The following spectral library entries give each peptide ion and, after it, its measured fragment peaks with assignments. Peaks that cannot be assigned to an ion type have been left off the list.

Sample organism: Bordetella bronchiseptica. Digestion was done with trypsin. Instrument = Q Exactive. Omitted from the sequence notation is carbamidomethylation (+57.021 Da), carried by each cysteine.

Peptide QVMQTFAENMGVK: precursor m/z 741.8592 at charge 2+
BEGIN PEAKS
101.071 0.399 <a1+>
102.055 0.257 <imm E>
104.053 0.603 <imm M>
120.081 1.000 <imm F>
129.102 0.757 <y1-H2O+>
130.086 0.249 <y1-NH3+>
147.113 0.451 <y1+>
200.139 0.897 <a2+>
210.123 0.258 <b2-H2O+>
228.133 0.479 <b2+>
303.204 0.196 <y3+>
342.144 0.168 <b3-NH3+>
548.284 0.174 <y5+>
748.367 0.302 <y7+>
895.440 0.262 <y8+>
996.477 0.217 <y9+>
1255.590 0.170 <y11+>
END PEAKS
Est. probability: 99%

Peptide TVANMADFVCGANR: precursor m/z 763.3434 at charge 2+
BEGIN PEAKS
120.081 0.756 <imm F>
158.092 0.103 <y1-NH3+>
171.113 0.090 <int. VA>
173.129 1.000 <a2+>
175.119 0.272 <y1+>
186.087 0.269 <int. AN>
201.124 0.512 <b2+>
246.091 0.064 <int. NM>
272.161 0.084 <b3+>
317.127 0.091 <int. ANM>
369.179 0.064 <b4-NH3+>
386.203 0.093 <b4+>
417.221 0.135 <y4+>
560.226 0.068 <y5-NH3+>
577.250 0.276 <y5+>
676.316 0.151 <y6+>
823.393 0.308 <y7+>
938.416 0.290 <y8+>
1009.450 0.395 <y9+>
1254.537 0.125 <y11+>
1325.580 0.184 <y12+>
END PEAKS
Est. probability: 90%